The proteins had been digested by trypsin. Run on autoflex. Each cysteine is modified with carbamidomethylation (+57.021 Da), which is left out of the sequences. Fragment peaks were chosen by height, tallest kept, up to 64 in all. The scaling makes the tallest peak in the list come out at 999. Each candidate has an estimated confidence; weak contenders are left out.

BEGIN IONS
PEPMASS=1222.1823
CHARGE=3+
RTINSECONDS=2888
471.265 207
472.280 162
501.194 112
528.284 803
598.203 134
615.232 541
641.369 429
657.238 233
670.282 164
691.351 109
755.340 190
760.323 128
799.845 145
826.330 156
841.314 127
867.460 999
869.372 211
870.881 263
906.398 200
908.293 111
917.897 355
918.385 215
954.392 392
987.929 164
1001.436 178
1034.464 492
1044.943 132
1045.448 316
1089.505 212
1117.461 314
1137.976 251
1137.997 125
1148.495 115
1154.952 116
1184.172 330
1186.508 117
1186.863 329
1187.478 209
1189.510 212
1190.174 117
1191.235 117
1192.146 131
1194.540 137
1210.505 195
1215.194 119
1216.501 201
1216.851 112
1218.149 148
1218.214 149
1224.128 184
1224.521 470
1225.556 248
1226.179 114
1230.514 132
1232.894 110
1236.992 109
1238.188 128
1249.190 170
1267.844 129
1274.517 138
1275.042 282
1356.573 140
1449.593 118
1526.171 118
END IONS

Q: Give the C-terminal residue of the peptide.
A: Residue: arginine (R).

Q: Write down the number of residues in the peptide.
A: Residue count: 34.

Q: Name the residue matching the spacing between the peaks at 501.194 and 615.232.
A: The difference is 114.038, which corresponds to asparagine (N), residue mass 114.043.

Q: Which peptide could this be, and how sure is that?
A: GAEQDNPNQYSWGENYAGSSGLM[+15.9949]SAS[+79.9663]PELGPAQR
Match confidence: 98%

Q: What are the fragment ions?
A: y(4) = 471.265, b(5) = 501.194, y(5) = 528.284, b(6)-NH3 = 598.203, b(6) = 615.232, y(6) = 641.369, y(12)++ = 670.282, y(14)++ = 755.340, b(8) = 826.330, y(8) = 867.460, y(17)++ = 870.881, y(18)++ = 906.398, b(9) = 954.392, y(19)++ = 987.929, y(9) = 1034.464, y(20)++ = 1044.943, y(20)++ iso1 = 1045.448, b(10) = 1117.461, y(22)++ = 1137.997, p-H3PO4+++ = 1189.510, p-NH3+++ = 1216.501, y(24)-H3PO4++ = 1225.556, y(24)++ = 1274.517

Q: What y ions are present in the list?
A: y4, y5, y6, y8, y9, y12, y14, y17, y18, y19, y20, y22 and y24.